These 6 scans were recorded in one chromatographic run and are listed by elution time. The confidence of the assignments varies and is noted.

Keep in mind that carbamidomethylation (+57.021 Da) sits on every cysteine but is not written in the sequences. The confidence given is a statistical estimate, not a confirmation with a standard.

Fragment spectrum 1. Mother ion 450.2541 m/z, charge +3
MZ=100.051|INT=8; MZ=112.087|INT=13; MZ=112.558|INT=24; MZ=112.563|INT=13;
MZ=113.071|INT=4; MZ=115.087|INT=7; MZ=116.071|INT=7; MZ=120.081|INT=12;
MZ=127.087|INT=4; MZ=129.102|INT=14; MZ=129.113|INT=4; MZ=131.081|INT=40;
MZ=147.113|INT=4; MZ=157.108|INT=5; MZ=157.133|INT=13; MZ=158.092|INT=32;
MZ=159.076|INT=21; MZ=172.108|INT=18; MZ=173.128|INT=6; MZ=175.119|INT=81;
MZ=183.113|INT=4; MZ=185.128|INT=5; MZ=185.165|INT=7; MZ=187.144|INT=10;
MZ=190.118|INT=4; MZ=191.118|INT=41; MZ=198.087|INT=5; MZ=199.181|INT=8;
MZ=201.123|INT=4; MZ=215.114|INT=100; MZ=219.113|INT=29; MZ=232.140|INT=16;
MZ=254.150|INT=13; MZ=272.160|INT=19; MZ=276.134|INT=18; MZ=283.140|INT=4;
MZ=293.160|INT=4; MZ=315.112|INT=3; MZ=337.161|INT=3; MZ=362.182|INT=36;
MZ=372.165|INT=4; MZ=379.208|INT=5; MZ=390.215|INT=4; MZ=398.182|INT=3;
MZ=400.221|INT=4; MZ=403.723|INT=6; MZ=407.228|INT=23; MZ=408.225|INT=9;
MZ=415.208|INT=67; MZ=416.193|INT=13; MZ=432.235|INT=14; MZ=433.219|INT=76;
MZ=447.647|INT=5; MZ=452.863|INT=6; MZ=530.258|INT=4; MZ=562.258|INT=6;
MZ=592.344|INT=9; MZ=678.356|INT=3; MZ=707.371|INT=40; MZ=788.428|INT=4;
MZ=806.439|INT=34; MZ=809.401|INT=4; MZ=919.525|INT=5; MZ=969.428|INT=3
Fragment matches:
| m/z | ion |
|---|---|
| 147.113 | y1 |
| 407.228 | y3 |
| 592.344 | y5 |
| 707.371 | y6 |
| 806.439 | y7 |
| 403.723 | y7++ |
| 919.525 | y8 |
| 159.076 | b2 |
| 272.160 | b3 |
| 129.102 | y1-H2O |
| 254.150 | b3-H2O |
| 131.081 | a2 |
| 400.221 | internal VN(deam)GK |
Call: SALSAIVN(deam)GKPYK (0.99)
Calculated mass: 1347.7398 Da

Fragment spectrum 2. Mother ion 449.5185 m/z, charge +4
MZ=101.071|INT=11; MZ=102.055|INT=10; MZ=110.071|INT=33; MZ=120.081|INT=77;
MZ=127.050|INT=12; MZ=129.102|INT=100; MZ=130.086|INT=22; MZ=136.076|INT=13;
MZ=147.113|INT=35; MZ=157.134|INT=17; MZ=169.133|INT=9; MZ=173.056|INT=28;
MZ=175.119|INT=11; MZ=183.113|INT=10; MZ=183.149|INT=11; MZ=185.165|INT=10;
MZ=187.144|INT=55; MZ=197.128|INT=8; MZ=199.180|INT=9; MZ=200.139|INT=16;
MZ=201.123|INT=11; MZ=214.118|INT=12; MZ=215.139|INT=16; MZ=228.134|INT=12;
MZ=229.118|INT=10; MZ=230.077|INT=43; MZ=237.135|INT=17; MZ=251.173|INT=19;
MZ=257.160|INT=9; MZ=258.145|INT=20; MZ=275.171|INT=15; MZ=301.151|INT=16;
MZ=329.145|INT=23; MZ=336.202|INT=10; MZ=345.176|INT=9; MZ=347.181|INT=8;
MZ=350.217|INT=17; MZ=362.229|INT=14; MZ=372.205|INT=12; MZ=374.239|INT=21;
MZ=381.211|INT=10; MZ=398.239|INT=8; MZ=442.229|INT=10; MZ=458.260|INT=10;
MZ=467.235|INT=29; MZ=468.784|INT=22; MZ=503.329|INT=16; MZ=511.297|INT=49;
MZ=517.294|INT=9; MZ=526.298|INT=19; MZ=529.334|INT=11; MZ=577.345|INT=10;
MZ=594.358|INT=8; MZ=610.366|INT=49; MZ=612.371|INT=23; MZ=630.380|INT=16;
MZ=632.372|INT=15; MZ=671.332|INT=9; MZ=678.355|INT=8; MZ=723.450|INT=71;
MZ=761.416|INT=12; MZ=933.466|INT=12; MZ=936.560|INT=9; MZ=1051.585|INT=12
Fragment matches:
| m/z | ion |
|---|---|
| 147.113 | y1 |
| 275.171 | y2 |
| 374.239 | y3 |
| 511.297 | y4 |
| 610.366 | y5 |
| 723.450 | y6 |
| 362.229 | y6++ |
| 936.560 | y9 |
| 468.784 | y9++ |
| 1051.585 | y10 |
| 526.298 | y10++ |
| 529.334 | b5 |
| 630.380 | b6 |
| 458.260 | b9++ |
| 129.102 | y1-H2O |
| 130.086 | y1-NH3 |
| 257.160 | y2-H2O |
| 258.145 | y2-NH3 |
| 517.294 | y10-H2O++ |
| 398.239 | b4-H2O |
| 612.371 | b6-H2O |
| 214.118 | internal GGV |
| 230.077 | internal DGG |
| 329.145 | internal DGGV |
| 336.202 | internal VHV |
| 350.217 | internal LVH |
| 101.071 | immonium Q |
| 110.071 | immonium H |
Call: VKSTITLDGGVLVHVQK with an M+1 precursor (0.99)
Calculated mass: 1793.0411 Da

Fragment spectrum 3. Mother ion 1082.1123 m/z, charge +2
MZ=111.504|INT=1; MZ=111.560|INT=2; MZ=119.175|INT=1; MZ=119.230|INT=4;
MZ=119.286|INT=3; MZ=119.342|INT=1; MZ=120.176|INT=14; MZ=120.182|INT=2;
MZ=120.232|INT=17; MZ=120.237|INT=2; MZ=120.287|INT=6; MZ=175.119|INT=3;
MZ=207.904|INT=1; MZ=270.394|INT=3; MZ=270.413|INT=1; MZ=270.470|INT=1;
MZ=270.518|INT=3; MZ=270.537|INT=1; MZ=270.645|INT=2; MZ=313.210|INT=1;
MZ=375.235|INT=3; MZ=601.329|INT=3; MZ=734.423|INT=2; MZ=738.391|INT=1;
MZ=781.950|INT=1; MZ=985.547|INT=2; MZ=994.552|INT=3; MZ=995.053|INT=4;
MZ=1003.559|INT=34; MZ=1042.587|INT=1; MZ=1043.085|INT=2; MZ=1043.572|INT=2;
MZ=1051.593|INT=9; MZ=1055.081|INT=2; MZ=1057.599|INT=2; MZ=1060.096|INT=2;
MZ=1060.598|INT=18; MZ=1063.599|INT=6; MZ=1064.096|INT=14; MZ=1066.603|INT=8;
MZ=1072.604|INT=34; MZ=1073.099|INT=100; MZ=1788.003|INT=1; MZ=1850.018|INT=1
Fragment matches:
| m/z | ion |
|---|---|
| 175.119 | y1 |
| 375.235 | y3 |
| 601.329 | y5 |
| 738.391 | y6 |
| 1850.018 | y19 |
| 1003.559 | y20++ |
| 313.210 | b2 |
| 994.552 | b20++ |
| 995.053 | y20-NH3++ |
| 1051.593 | b11-NH3 |
| 985.547 | b20-H2O++ |
| 1072.604 | parent-H2O++ |
| 1073.099 | parent-NH3++ |
Call: RRAGLGSGLSLSGLVHPELSR with an M+1 precursor (0.80)

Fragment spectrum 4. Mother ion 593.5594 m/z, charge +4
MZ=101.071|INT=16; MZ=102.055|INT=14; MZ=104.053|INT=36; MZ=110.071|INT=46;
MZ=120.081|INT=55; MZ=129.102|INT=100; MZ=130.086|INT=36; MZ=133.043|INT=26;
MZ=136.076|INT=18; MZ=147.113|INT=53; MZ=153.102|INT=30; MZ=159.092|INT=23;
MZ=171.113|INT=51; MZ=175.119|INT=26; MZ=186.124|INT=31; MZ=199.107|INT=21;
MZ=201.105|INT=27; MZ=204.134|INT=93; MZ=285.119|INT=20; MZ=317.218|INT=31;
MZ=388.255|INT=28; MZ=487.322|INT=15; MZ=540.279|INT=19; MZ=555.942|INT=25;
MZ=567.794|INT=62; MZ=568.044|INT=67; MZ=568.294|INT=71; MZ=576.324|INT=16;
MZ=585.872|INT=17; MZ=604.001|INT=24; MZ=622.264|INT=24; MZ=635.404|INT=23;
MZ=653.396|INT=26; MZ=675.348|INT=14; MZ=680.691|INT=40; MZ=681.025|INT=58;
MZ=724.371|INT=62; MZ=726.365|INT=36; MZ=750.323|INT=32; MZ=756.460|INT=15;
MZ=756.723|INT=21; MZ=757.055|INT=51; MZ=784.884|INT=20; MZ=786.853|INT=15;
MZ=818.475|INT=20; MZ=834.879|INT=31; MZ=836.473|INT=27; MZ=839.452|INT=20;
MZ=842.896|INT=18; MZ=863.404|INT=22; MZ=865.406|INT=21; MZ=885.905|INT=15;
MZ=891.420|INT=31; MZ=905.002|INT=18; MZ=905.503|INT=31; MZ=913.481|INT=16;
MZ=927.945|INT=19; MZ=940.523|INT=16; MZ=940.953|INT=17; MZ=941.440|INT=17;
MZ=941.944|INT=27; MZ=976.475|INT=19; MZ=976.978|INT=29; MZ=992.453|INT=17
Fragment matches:
| m/z | ion |
|---|---|
| 147.113 | y1 |
| 204.134 | y2 |
| 317.218 | y3 |
| 388.255 | y4 |
| 487.322 | y5 |
| 585.872 | y11++ |
| 635.404 | y12++ |
| 756.460 | y14++ |
| 836.473 | y15++ |
| 905.002 | y16++ |
| 940.523 | y17++ |
| 680.691 | y18+++ |
| 724.371 | y19+++ |
| 756.723 | y20+++ |
| 567.794 | y20++++ |
| 199.107 | b2 |
| 941.944 | b16++ |
| 129.102 | y1-H2O |
| 130.086 | y1-NH3 |
| 186.124 | y2-H2O |
| 171.113 | a2 |
| 101.071 | immonium Q |
| 104.053 | immonium M |
| 110.071 | immonium H |
| 120.081 | immonium F |
| 133.043 | immonium C(cam) |
| 568.044 | y20++++ isotope |
| 568.294 | y20++++ 2nd isotope |
| 681.025 | y18+++ isotope |
| 757.055 | y20+++ isotope |
| 905.503 | y16++ isotope |
Call: TPMCAHCNQVIRGPFLVALGK with an M+2 precursor (0.99)
Calculated mass: 2368.1966 Da

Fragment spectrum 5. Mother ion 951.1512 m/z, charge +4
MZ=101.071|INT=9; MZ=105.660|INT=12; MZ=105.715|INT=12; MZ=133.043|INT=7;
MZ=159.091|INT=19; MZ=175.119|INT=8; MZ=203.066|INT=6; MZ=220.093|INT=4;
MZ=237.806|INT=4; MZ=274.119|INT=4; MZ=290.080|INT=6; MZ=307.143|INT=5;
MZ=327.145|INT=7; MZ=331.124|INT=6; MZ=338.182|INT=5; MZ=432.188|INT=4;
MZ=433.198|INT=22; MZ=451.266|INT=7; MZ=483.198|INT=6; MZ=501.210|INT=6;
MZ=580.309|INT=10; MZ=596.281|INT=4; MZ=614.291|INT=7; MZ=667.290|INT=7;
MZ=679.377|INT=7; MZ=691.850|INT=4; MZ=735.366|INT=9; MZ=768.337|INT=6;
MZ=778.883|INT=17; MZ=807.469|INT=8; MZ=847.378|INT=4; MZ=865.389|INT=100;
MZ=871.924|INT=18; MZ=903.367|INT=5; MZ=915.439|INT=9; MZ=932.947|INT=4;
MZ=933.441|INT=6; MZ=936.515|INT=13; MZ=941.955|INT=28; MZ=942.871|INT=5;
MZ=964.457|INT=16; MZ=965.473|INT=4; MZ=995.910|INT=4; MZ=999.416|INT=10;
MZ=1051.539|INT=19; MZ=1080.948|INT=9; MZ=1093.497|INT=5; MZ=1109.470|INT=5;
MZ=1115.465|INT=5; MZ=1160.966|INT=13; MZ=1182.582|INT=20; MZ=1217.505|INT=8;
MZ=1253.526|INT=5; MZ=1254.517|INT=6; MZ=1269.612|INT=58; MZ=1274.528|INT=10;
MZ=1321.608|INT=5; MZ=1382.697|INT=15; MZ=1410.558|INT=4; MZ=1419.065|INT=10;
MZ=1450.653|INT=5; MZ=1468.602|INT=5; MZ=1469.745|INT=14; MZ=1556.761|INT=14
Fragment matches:
| m/z | ion |
|---|---|
| 307.143 | y2 |
| 667.290 | y5 |
| 768.337 | y6 |
| 865.389 | y7 |
| 433.198 | y7++ |
| 964.457 | y8 |
| 1093.497 | y9 |
| 1253.526 | y10 |
| 203.066 | b2 |
| 331.124 | b3 |
| 942.871 | b15++ |
| 999.416 | b16++ |
| 1080.948 | b17++ |
| 1160.966 | b18++ |
| 1217.505 | b19++ |
| 1274.528 | b20++ |
| 903.367 | b21+++ |
| 1419.065 | b22++ |
| 1468.602 | b23++ |
| 847.378 | y7-H2O |
| 1410.558 | b22-NH3++ |
| 101.071 | immonium Q |
| 133.043 | immonium C(cam) |
Call: SDQPMCEEHEEERINIYCLNCEVPTCSLCK with an M+1 precursor (0.90)
Calculated mass: 3799.5715 Da

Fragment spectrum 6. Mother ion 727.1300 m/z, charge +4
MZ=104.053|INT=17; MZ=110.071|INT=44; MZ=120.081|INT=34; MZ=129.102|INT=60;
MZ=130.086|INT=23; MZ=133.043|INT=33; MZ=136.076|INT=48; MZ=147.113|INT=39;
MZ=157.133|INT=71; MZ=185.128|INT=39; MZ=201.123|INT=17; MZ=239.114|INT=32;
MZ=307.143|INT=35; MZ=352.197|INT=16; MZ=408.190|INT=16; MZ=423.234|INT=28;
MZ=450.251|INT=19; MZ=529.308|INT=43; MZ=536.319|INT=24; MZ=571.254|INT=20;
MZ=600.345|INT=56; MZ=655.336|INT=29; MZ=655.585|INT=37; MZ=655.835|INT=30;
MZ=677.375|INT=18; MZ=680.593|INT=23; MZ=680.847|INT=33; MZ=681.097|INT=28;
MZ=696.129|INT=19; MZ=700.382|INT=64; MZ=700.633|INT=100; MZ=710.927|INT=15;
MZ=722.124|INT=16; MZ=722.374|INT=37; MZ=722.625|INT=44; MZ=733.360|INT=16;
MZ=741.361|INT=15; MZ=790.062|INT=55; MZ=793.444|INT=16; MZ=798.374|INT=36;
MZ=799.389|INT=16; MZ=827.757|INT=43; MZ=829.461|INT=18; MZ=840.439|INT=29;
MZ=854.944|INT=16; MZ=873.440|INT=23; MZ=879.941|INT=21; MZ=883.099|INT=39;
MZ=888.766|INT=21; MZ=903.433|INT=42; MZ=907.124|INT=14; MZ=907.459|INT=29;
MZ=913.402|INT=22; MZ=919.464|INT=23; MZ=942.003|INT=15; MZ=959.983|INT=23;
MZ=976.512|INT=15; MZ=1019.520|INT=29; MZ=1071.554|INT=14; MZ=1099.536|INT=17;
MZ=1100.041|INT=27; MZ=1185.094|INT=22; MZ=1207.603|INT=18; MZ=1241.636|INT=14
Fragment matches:
| m/z | ion |
|---|---|
| 147.113 | y1 |
| 307.143 | y2 |
| 408.190 | y3 |
| 571.254 | y4 |
| 741.361 | y6 |
| 798.374 | y7 |
| 913.402 | y8 |
| 854.944 | y15++ |
| 919.464 | y16++ |
| 1019.520 | y18++ |
| 1099.536 | y19++ |
| 733.360 | y19+++ |
| 790.062 | y21+++ |
| 827.757 | y22+++ |
| 873.440 | y23+++ |
| 655.336 | y23++++ |
| 907.124 | y24+++ |
| 680.593 | y24++++ |
| 185.128 | b2 |
| 423.234 | b4 |
| 536.319 | b5 |
| 129.102 | y1-H2O |
| 130.086 | y1-NH3 |
| 157.133 | a2 |
| 722.124 | parent-H2O++++ |
| 722.374 | parent-NH3++++ |
| 201.123 | internal SL |
| 239.114 | internal TH |
| 352.197 | internal LTH |
| 110.071 | immonium H |
| 120.081 | immonium F |
| 133.043 | immonium C(cam) |
| 136.076 | immonium Y |
| 655.585 | y23++++ isotope |
| 655.835 | y23++++ 2nd isotope |
| 680.847 | y24++++ isotope |
| 681.097 | y24++++ 2nd isotope |
| 722.625 | parent-NH3++++ isotope |
| 907.459 | y24+++ isotope |
| 1100.041 | y19++ isotope |
Call: ALTHLGICSLEIRKPGPFDGGIYTCK with an M+2 precursor (0.99)
Calculated mass: 2902.4834 Da

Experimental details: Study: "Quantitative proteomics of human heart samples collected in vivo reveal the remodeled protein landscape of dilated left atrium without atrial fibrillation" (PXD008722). Sample source (organism): Homo sapiens. Tissue homogenized, TCA precipitated, reduced/alkylated, Lys-C/trypsin in-solution digest, C18 SepPak desalting, high-pH reversed-phase prefractionation into 12 fractions; nano-LC C18 1 h gradient, Q Exactive HF, positive ESI, data-dependent Top12 HCD. Experimental condition: material: right atrium biopsy; clinical group: mitral valve regurgitation; fraction: 6. Cleaved with trypsin. The data were collected using HCD fragmentation.